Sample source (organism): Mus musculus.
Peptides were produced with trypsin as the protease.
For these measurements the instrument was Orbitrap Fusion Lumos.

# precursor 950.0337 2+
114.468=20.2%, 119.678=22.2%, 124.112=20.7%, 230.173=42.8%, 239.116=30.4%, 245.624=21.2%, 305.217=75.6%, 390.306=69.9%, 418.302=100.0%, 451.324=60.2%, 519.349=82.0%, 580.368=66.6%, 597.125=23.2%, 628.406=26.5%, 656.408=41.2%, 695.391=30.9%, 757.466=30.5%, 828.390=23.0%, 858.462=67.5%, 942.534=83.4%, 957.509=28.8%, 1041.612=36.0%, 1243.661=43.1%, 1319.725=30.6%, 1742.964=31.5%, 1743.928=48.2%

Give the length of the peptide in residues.
It contains 11 residues.

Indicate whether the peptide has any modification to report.
Yes (a TMTpro tag on the N-terminus and a TMTpro tag on K11).

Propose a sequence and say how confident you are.
(tmtpro)-ITHTGQVYDEK(tmtpro)
Confidence: secure, 99%

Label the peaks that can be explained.
239.116 [internal-TH], 305.217 [tag ion], 390.306 [a1], 418.302 [b1], 451.324 [y1], 519.349 [b2], 580.368 [y2], 628.406 [a3], 656.408 [b3], 695.391 [y3], 757.466 [b4], 858.462 [y4], 942.534 [b6], 1041.612 [b7], 1243.661 [y8]

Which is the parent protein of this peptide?
NADH dehydrogenase [ubiquinone] iron-sulfur protein 6, mitochondrial (Ndufs6, P52503), residues 31 to 41.